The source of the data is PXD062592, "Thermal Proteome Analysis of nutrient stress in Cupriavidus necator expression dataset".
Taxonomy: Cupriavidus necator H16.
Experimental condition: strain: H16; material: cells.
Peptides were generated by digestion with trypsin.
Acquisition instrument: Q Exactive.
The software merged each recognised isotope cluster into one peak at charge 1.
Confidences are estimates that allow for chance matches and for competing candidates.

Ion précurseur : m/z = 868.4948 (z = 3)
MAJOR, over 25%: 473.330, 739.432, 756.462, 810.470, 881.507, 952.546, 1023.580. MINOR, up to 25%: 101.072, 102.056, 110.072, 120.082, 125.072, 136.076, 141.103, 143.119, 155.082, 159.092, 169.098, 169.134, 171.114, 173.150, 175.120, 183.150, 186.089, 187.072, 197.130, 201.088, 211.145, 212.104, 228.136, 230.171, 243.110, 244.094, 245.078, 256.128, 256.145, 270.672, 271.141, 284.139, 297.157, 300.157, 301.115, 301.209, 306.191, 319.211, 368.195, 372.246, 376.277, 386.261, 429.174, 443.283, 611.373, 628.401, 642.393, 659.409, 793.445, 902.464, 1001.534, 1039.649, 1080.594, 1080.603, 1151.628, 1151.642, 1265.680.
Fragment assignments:
101.072,immonium Q
102.056,immonium E
141.103,internal-AP-CO
143.119,internal-LG-CO
159.092,immonium W
169.098,internal-AP
171.114,internal-LG
183.150,internal-LP-CO
186.089,internal-GAG
187.072,internal-GE
211.145,internal-LP
230.171,intact tag
243.110,internal-GAGG
244.094,internal-GGE
256.145,internal-PW-CO
271.141,internal-AQA
284.139,internal-PW
297.157,internal-PAQ
300.157,internal-GEL
301.115,internal-GGGE
301.209,b1
368.195,internal-APAQ
372.246,b2
376.277,y1
443.283,b3
473.330,y2
611.373,b5
659.409,y3
739.432,b6
756.462,y4
793.445,b7-NH3
810.470,b7
881.507,b8
952.546,b9
1023.580,b10
1039.649,y7
1080.603,b11
1151.642,b12
1265.680,b14
Best hit: (+229.16)-AAAPAQAAAAGAGGGELGLLPWPK(+229.16) (prob. 0.99)
Mods: a TMT 6/10/11-plex tag on the N-terminus and a TMT 6/10/11-plex tag on K24
Formula: C113[13C]8H193N29[15N]2O32
Error: -0.4 ppm
Matched intensity: 86%
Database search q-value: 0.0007